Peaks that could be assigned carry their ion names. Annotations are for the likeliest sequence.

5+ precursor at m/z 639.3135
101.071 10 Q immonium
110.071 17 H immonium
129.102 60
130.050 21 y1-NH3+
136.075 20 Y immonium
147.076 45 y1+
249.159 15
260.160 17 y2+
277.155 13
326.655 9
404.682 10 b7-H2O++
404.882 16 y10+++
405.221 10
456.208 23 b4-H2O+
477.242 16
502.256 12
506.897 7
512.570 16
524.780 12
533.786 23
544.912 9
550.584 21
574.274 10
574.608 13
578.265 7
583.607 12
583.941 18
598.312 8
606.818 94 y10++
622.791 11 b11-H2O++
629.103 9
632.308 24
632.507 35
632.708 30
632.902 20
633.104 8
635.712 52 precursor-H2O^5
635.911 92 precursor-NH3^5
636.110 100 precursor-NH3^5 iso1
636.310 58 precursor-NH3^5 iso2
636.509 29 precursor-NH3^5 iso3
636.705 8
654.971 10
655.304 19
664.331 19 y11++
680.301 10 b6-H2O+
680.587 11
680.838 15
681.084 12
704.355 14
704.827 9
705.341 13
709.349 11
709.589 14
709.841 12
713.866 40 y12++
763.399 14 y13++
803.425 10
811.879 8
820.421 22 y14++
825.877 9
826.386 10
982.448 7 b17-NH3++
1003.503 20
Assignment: ETKN[Deamidated]SHQNKGHYQNVVDVREEHSSKLQ (confidence 65%); or ETKNSHQN[Deamidated]KGHYQNVVDVREEHSSKLQ (confidence 10%); or ETKNSHQNKGHYQ[Deamidated]NVVDVREEHSSKLQ (confidence 5%); or ETKNSHQ[Deamidated]NKGHYQNVVDVREEHSSKLQ (confidence 5%)
Measured neutral mass: 3191.531 Da

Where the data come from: The sample material stems from Homo sapiens. Recorded for this sample: material: ejaculated spermatozoa. Acquired with HCD fragmentation.